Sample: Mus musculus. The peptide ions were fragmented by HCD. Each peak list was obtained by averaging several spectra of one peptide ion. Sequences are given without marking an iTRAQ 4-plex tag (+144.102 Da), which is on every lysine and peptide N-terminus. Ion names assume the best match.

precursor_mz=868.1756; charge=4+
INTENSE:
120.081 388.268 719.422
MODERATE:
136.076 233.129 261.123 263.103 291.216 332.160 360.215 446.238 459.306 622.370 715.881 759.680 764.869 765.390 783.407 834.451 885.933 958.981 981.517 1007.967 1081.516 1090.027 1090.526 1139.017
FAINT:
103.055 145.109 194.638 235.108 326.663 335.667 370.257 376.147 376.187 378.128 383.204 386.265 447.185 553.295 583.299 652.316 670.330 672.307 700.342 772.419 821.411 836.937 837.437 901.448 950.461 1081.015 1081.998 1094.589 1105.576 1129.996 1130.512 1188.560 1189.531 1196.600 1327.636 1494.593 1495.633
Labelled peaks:
- y1, 291.216
- y2, 388.268
- y2++, 194.638
- y3, 459.306
- y4, 622.370
- y5, 719.422
- y5++, 360.215
- y6, 834.451
- y7, 981.517
- b3, 446.238
- b4, 583.299
- b5, 670.330
- b5++, 335.667
- b6, 783.407
- b11++, 700.342
- b12++, 764.869
- b13++, 821.411
- b14++, 885.933
- b15++, 950.461
- b16++, 1007.967
- b18++, 1139.017
- b18+++, 759.680
- b19++, 1188.560
- y2-H2O, 370.257
- b5-H2O, 652.316
- b5-H2O++, 326.663
- b6-H2O++, 383.204
- b9-H3PO4++, 553.295
- b12-H3PO4++, 715.881
- b13-H3PO4++, 772.419
- b14-H3PO4++, 836.937
- b16-H3PO4++, 958.981
- b18-H3PO4++, 1090.027
- b18-NH3++, 1130.512
- int. PY-CO, 233.129
- int. YA, 235.108
- int. PY, 261.123
- int. DF, 263.103
- int. PYA, 332.160
- int. DPY, 376.147
- int. IFD, 376.187
- int. DFD, 378.128
- int. DPYA, 447.185
- F immonium, 120.081
- Y immonium, 136.076
- tag ion, 145.109
- b14-H3PO4++ M+1, 837.437
- b18-H3PO4++ M+1, 1090.526
Leading candidate: SVDHSIPRS[+79.9663]PVELEEDFDVIFDPYAPK 95%
Modified residues: phosphorylation on S9 | Calculated monoisotopic mass: 3468.6734 Da | Cleavages seen: 19 of 26 | Source protein: Supervillin (Svil, Q8K4L3)